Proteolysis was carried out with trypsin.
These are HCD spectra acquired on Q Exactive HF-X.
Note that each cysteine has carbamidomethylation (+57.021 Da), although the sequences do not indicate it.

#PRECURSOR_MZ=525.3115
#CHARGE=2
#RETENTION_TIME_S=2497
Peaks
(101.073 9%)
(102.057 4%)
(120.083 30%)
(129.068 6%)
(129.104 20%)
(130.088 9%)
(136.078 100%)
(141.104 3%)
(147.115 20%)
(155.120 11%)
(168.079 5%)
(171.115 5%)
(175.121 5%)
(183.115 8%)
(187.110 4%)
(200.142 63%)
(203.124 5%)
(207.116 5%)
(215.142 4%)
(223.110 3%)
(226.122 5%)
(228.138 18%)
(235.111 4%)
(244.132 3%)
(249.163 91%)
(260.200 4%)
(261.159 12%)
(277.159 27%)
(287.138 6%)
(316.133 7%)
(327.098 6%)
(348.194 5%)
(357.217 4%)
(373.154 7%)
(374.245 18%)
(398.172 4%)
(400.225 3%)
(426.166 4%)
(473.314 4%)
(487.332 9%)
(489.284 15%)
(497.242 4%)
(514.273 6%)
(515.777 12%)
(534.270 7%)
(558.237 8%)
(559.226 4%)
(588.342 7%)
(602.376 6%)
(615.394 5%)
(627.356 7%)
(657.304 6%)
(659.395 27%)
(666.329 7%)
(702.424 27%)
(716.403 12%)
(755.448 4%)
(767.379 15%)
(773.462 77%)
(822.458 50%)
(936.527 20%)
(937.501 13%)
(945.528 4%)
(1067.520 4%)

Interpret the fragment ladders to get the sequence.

The precursor m/z of 525.3115 at charge 2+ translates to a neutral mass of 1048.608 Da.

For the y series, read from the C-terminus and start from water plus a proton (19.018):
y1 147.115: +128.097 = K
y2 260.200: +113.085 = L/I
y3 374.245: +114.045 = N
y4 487.332: +113.087 = L/I
y5 615.394: +128.062 = Q
y6 702.424: +87.030 = S
y7 773.462: +71.038 = A
y8 936.527: +163.065 = Y
From the last y ion to the intact peptide (MH+): 113.09 = L/I

Reading from the N-terminal end, the b series starts at a proton (1.007):
b2 277.159: +276.152 = a gap consistent with L/I + Y
b3 348.194: +71.035 = A

The match is the peptide LYASQLNIK. Its calculated mass is 1048.592 Da. Telling L from I takes more than these masses.

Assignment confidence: high
Matched peaks:
* 147.115 = y1
* 260.200 = y2
* 374.245 = y3
* 487.332 = y4
* 615.394 = y5
* 702.424 = y6
* 773.462 = y7
* 936.527 = y8
* 277.159 = b2
* 348.194 = b3
* 129.104 = y1-H2O
* 130.088 = y1-NH3
* 357.217 = y3-NH3
* 755.448 = y7-H2O
* 249.163 = a2
* 200.142 = int. LN-CO
* 207.116 = int. YA-CO
* 228.138 = int. LN
* 235.111 = int. YA
* 287.138 = int. ASQ
* 400.225 = int. ASQL
* 101.073 = Q immonium
* 136.078 = Y immonium